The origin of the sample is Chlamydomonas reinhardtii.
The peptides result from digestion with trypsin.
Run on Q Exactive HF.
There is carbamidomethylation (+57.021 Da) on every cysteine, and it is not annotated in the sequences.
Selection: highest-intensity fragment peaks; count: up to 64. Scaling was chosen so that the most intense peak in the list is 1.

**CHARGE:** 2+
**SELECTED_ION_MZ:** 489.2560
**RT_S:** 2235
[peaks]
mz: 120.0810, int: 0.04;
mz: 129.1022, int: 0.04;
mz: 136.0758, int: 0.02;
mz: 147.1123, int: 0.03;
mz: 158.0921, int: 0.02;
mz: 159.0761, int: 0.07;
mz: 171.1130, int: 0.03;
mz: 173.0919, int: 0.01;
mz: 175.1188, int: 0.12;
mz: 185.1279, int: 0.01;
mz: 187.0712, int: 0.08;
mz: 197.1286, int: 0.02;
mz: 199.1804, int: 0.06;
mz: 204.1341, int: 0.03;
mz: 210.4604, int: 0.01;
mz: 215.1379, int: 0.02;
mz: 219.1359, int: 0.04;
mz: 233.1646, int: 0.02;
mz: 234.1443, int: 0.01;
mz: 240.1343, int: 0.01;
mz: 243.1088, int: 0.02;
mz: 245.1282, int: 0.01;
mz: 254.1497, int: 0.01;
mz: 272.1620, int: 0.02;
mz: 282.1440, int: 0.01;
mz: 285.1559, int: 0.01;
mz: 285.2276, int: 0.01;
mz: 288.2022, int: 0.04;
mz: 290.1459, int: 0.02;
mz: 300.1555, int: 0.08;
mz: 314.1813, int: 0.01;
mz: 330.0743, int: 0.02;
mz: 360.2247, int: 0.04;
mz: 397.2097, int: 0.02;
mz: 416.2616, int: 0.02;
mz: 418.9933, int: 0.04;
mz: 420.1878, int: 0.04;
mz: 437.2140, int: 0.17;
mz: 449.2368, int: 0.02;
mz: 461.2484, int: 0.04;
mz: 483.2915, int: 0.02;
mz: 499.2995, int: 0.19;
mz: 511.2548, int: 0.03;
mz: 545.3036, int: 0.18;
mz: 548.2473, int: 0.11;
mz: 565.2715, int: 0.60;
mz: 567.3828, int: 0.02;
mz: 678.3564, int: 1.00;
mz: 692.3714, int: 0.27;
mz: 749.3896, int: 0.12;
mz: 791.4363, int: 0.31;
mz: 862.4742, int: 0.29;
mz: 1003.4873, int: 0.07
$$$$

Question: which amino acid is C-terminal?
Arginine (R).

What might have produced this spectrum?
DALLQFDR
Certainty: 0.99
Other contenders: none in contention

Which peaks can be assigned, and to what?
120.0810 → immonium F
158.0921 → y_1-NH3
159.0761 → a_2
175.1188 → y_1
185.1279 → internal AL
187.0712 → b_2
272.1620 → a_3
282.1440 → b_3-H2O
290.1459 → y_2
300.1555 → b_3
420.1878 → y_3-NH3
437.2140 → y_3
548.2473 → y_4-NH3
565.2715 → y_4
678.3564 → y_5
791.4363 → y_6
862.4742 → y_7

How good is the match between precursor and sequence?
The mass error is -0.4 ppm, as the calculated m/z is 489.2562.

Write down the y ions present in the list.
y1, y2, y3, y4, y5, y6 and y7.